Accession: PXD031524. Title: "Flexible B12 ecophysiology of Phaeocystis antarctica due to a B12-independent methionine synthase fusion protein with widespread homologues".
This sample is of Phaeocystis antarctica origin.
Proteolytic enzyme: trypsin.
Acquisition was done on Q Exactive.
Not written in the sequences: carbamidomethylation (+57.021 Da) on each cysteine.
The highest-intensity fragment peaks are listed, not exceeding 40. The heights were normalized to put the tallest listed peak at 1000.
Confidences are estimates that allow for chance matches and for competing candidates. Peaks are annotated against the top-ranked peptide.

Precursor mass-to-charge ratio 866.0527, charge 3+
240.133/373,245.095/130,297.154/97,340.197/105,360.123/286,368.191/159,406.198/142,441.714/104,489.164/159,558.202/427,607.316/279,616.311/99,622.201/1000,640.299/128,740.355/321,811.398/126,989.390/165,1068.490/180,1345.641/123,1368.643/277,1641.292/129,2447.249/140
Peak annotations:
622.201  y5
989.390  y10
740.355  b8
811.398  b9
406.198  b9++
441.714  b10++
1068.490  b12
1368.643  b16
558.202  y5-CH4SO
640.299  b15-H2O++
240.133  int. APA
245.095  int. PM[+15.9949]
297.154  int. GAPA
360.123  int. PM[+15.9949]D
368.191  int. PAAGA
489.164  int. PM[+15.9949]DE
Ranked matches:
1. KDDAPAAAAAADATGAPAAPAAGAPM[+15.9949]DED (confidence 90%)
Modified residues: oxidation on M26; Chemical formula: C106H166N30O44S; Theoretical neutral mass: 2595.1395 Da; Precursor mass error: -1.2 ppm; Backbone bonds with an ion: 7 of 28; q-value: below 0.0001; Stretches of unproven order: K1-A8, A11-D12, A13-A16, P17-A19, P20-A24, P25-D29